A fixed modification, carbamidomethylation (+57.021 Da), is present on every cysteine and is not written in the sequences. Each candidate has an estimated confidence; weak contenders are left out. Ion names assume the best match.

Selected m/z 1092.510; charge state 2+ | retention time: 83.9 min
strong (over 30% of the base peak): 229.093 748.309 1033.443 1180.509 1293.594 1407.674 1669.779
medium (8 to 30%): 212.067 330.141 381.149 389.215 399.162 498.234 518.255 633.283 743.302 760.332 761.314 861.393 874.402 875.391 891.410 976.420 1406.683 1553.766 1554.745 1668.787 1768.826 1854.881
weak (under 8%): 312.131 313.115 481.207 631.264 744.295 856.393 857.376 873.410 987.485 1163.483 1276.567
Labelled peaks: y3 = 389.22 | y4 = 518.26 | y5 = 633.28 | y6 = 748.31 | y7 = 861.39 | y8 = 976.42 | y9 = 1033.44 | y10 = 1180.51 | y11 = 1293.59 | y12 = 1406.68 | y13 = 1553.77 | y14 = 1668.79 | y16 = 1854.88 | b2 = 229.09 | b3 = 330.14 | b6 = 631.26 | b8 = 891.41 | y10-17 = 1163.48 | y11-17 = 1276.57 | b2-17 = 212.07 | b3-18 = 312.13 | b3-17 = 313.12 | b4-18 = 399.16 | b5-18 = 498.23 | b7-18 = 760.33 | b7-17 = 761.31 | b8-18 = 873.41 | b8-17 = 874.40 | b9-17 = 987.49
Top candidate: NNTSVDFILFGDIDDENQK (0.99)
Elemental formula: C94H142N24O36 | Calculated monoisotopic mass: 2183.0019 Da | Matched intensity: 80% | Bonds covered: 14 of 18 | From protein: VWFA domain-containing protein (SMACR_00467, A0A8S9A381) | Location: 137-155 | Measured neutral mass: 2183.005 Da | Order not fixed by the main ion series: S4-V5, N17-K19

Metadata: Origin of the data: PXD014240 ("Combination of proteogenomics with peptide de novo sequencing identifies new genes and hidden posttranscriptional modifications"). The sample is from Sordaria macrospora. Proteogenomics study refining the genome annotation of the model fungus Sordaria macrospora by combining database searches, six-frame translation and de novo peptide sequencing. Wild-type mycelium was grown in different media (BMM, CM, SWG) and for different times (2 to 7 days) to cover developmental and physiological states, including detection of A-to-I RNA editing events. The sample: strain: R19027 (wild type); genotype: wild type; genome: PRJNA391581; material: mycelium; time: 7 days; medium: BMM liquid medium; method: trypsin digestion, pH 8. Peptides were generated by digestion with trypsin.